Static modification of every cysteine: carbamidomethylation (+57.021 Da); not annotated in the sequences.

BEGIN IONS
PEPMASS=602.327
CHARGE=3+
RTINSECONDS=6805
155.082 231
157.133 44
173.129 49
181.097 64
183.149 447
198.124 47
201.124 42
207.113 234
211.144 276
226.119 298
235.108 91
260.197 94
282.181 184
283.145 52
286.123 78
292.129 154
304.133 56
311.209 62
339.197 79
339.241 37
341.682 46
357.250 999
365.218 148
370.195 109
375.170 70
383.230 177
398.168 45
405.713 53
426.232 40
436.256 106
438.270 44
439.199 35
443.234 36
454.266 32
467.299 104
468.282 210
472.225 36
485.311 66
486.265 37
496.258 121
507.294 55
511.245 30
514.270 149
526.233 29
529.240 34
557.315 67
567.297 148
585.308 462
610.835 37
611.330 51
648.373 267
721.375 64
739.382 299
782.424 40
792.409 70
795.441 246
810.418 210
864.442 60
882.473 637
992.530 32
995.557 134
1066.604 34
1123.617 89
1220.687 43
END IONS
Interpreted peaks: y3 at 357.250; y7 at 882.473; b6 at 585.308; a2 at 183.149; b8 at 739.382; internal-QP at 226.119; b2 at 211.144; y5 at 648.373; y6 at 795.441; internal-SF-CO at 207.113; internal-PG at 155.082; b9 at 810.418; y4-NH3 at 468.282; b3 at 282.181; b4 at 383.230; internal-YQ at 292.129; b5 at 514.270; b6-H2O at 567.297; b4-H2O at 365.218; y8 at 995.557; b5-H2O at 496.258; y4-H2O at 467.299; y2 at 260.197; internal-SF at 235.108; y10 at 1123.617; internal-ATM-H2O at 286.123; internal-ATMA at 375.170; b9-H2O at 792.409; a6 at 557.315; y4 at 485.311; b8-H2O at 721.375; internal-ATM at 304.133; internal-LS-CO at 173.129; internal-QP-CO at 198.124; internal-LS at 201.124; a9 at 782.424; internal-PGALS at 426.232; y3-H2O at 339.241; y11²⁺ at 610.835; internal-FYQ at 439.199; y9 at 1066.604; b11-H2O at 992.530; internal-SFYQ at 526.233
Likeliest peptide: PIATMAPGALSFYQPLK
Probability correct: 0.99
Modifications: none; Monoisotopic mass: 1803.9593 Da; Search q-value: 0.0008; Cleavage: one end was not made by the enzyme

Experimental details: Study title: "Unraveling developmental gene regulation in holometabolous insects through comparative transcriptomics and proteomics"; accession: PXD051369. Material from Bombyx mori was analysed. Sample conditions: material: whole animal; time: egg, freshly laid (white); stage: egg. Protease for the digest: trypsin. Acquisition details: instrument Orbitrap Exploris 480, fragmentation HCD.